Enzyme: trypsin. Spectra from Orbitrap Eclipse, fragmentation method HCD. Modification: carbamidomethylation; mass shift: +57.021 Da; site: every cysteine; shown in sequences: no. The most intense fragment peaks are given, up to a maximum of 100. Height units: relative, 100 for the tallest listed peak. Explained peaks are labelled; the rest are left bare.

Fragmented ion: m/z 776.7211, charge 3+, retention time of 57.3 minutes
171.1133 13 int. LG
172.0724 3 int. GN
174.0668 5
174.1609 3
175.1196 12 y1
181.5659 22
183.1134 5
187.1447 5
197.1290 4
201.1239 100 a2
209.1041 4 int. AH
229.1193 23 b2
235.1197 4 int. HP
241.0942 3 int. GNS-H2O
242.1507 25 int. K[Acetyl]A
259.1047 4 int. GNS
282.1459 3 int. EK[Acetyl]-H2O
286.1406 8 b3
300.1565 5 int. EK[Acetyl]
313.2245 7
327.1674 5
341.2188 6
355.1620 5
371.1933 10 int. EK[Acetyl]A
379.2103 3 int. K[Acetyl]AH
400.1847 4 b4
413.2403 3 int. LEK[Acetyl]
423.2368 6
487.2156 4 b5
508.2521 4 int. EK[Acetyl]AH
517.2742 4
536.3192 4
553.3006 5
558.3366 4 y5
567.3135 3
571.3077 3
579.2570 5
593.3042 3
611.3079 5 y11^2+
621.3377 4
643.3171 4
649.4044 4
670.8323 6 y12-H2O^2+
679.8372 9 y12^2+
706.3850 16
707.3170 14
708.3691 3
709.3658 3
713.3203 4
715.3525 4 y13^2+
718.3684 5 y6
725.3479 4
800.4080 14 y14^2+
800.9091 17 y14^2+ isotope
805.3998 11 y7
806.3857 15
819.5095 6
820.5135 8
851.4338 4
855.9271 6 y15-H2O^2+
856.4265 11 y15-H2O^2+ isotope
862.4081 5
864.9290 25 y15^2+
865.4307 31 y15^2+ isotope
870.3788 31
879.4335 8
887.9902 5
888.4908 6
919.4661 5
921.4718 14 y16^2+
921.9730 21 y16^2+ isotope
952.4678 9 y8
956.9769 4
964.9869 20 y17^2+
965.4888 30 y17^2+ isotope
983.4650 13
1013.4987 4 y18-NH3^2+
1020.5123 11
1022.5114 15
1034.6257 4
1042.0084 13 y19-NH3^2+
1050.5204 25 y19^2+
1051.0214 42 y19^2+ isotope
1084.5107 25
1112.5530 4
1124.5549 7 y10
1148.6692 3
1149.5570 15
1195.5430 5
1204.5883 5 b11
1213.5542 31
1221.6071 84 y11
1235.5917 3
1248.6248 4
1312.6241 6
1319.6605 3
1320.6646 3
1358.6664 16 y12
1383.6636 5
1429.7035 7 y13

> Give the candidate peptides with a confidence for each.
DLGNSLEK[Acetyl]AHPTAFSCGNVIR, 0.99

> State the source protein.
Translation initiation factor eIF2B subunit beta (GCD7, P32502), residues 69 to 89.

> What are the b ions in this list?
b2, b3, b4, b5 and b11.